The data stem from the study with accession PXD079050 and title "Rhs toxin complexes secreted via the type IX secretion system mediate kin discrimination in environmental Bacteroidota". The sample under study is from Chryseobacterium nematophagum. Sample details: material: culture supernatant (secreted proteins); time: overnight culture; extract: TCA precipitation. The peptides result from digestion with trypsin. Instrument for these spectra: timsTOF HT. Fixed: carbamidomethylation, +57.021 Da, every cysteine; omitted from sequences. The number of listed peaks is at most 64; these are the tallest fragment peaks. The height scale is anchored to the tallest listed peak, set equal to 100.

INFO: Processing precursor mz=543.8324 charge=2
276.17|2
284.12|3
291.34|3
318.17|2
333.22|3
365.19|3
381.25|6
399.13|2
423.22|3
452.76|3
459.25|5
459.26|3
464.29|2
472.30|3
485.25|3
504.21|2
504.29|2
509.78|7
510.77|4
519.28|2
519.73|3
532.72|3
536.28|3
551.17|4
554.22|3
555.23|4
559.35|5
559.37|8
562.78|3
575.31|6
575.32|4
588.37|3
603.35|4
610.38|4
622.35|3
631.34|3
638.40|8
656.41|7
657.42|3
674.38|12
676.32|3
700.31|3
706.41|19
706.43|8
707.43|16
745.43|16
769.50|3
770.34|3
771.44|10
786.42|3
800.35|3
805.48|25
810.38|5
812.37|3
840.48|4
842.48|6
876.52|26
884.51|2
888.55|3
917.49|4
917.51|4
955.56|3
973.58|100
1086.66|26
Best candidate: IPAVFKIDAL
Est. probability: 99%
Chemical formula: C53H87N11O13; Mass error: +1.6 ppm; Intensity explained: 46%; Cleavages seen: 9 of 9; Protein match: Beta-lactoglobulin (LGB, P02754); Location: 94-103; Observed mass: 1085.650 Da; Termini: one end was not made by the enzyme
Peak assignments:
m/z 318.17: y3
m/z 559.35: y5
m/z 706.41: y6
m/z 805.48: y7
m/z 876.52: y8
m/z 973.58: y9
m/z 381.25: b4
m/z 656.41: b6
m/z 769.50: b7
m/z 884.51: b8
m/z 955.56: b9
m/z 638.40: b6-H2O
m/z 276.17: internal-FK